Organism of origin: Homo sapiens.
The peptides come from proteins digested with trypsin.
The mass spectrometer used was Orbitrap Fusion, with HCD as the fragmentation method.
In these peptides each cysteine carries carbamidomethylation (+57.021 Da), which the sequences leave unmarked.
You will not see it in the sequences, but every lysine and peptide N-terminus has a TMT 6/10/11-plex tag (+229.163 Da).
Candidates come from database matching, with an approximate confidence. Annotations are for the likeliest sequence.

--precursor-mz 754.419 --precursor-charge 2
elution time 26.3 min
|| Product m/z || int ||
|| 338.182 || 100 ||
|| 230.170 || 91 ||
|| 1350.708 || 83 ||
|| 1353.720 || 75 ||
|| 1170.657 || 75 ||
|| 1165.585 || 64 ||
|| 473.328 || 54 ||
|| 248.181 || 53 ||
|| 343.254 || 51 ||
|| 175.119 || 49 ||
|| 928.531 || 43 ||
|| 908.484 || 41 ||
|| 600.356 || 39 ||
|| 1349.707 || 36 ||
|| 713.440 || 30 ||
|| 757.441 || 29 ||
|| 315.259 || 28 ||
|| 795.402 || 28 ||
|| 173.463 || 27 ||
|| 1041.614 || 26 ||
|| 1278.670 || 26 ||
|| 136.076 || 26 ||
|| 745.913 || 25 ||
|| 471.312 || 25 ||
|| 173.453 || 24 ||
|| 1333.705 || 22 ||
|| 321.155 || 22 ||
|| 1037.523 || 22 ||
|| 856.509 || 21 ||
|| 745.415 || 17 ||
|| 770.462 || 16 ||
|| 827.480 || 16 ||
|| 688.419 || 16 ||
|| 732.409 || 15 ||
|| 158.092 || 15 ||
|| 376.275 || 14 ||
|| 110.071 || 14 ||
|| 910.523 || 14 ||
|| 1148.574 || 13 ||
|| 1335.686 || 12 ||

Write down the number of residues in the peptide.
It contains 11 residues.

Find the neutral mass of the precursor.
In daltons, 1506.823, from (m/z − 1.00728) × 2.

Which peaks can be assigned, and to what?
- 175.119: y1 +R
- 338.182: y2 +Y
- 795.402: y7
- 908.484: y8 +L
- 1037.523: y9 +E
- 1165.585: y10 +Q
- 343.254: b1 +L
- 471.312: b2 +Q
- 600.356: b3 +E
- 713.440: b4 +L
- 770.462: b5 +G
- 827.480: b6 +G
- 928.531: b7 +T
- 1041.614: b8 +L
- 1170.657: b9 +E
- 158.092: y1-NH3
- 321.155: y2-NH3
- 910.523: b7-H2O
- 315.259: a1
- 745.415: precursor-H2O(2+)
- 745.913: precursor-NH3(2+)
- 136.076: imm. Y
- 230.170: intact tag

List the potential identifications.
LQELGGTLEYR
Posterior probability: 99%
Also possible: none found

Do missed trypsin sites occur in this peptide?
None present.

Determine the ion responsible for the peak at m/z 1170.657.
The peak at m/z 1170.657 belongs to b9, i.e. the first 9 residues (LQELGGTLE), charge 1+.

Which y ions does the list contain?
y1, y2, y7, y8, y9 and y10.